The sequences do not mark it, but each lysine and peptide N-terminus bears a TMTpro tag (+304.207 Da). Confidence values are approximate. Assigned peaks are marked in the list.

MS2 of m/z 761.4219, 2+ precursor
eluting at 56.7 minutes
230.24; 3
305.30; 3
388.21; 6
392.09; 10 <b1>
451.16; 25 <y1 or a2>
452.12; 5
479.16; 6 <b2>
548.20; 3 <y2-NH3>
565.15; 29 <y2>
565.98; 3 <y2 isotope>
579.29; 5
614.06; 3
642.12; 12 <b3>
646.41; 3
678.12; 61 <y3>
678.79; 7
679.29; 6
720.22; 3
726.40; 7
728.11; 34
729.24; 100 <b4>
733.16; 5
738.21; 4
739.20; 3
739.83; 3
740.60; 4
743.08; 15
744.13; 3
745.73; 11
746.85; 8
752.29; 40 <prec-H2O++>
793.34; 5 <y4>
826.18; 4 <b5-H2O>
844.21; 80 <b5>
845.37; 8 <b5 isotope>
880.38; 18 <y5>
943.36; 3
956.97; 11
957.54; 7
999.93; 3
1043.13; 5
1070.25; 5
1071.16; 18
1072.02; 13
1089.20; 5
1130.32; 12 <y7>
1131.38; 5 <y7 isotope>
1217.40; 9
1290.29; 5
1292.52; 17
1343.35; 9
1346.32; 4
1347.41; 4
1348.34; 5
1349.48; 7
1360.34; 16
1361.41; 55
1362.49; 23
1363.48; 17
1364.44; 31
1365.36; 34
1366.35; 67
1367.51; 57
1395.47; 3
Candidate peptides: {"SSYSDINK": "very high, 99%"}
PTMs: only the fixed ones; Chemical formula: C54[13C]14H110N12[15N]4O22; Explained intensity: 42%; Bonds covered: 6 of 7; Precursor neutral mass: 1520.829 Da; Residues the ladder does not order: N7-K8

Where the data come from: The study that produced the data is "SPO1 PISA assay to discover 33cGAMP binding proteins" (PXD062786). Species sampled: Bacillus phage SPO1. Infected lysate plus ligand (200 µM) heated 48–58 °C; soluble fraction reduced, alkylated, precipitated, trypsin/LysC digested, TMTpro 16-plex labelled, pooled, high-pH fractionated (6); Orbitrap Eclipse with FAIMS, 180-min nanoLC, SPS-MS3 quantification. Sample details: material: phage-infected cell lysate; extract: soluble protein after heat treatment (PISA); multiplexed conditions: buffer control, 3′3′-cGAMP 200 µM, 3′3′-cGG 200 µM; heat gradient 48–58 °C. Protease for the digest: trypsin. Fragmentation: CID; instrument: Orbitrap Eclipse. Low-resolution MS/MS; allow 0.5 m/z on fragment masses.